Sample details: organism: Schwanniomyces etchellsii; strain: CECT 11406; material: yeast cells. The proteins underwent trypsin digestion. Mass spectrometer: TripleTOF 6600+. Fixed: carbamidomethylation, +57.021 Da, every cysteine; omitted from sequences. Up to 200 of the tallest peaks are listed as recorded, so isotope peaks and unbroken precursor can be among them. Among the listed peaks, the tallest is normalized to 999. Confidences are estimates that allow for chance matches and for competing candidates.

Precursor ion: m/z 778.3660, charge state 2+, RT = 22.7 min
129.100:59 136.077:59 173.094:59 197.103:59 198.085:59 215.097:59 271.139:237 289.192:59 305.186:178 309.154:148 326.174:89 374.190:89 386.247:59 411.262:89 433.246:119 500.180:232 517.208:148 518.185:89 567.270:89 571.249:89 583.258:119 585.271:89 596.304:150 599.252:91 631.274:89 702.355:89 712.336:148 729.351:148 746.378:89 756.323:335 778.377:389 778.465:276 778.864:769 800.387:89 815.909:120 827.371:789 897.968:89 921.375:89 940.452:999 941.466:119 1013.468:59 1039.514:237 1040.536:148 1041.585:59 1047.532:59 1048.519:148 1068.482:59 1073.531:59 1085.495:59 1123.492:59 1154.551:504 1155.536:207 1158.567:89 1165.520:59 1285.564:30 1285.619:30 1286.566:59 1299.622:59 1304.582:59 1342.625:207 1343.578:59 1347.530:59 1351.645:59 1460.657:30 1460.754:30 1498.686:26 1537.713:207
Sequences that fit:
1) VNGMDVLACYQASK (confidence 0.99)
Elemental formula: C65H106N18O22S2
Calculated monoisotopic mass: 1554.7170 Da
Precursor mass error: +0.3 ppm
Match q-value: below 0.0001
Precursor neutral mass: 1554.717 Da
Stretches of unproven order: V1-N2, A12-K14
Fragment assignments: 136.08 = imm Y, 271.14 = b3, 305.19 = y3, 433.25 = y4, 500.18 = b5-NH3, 517.21 = b5, 596.30 = y5, 599.25 = b6-NH3, 712.34 = b7-NH3, 729.35 = b7, 756.32 = y6, 800.39 = b8, 827.37 = y7, 940.45 = y8, 1039.51 = y9, 1123.49 = b10, 1154.55 = y10, 1304.58 = b12-H2O, 1342.63 = y12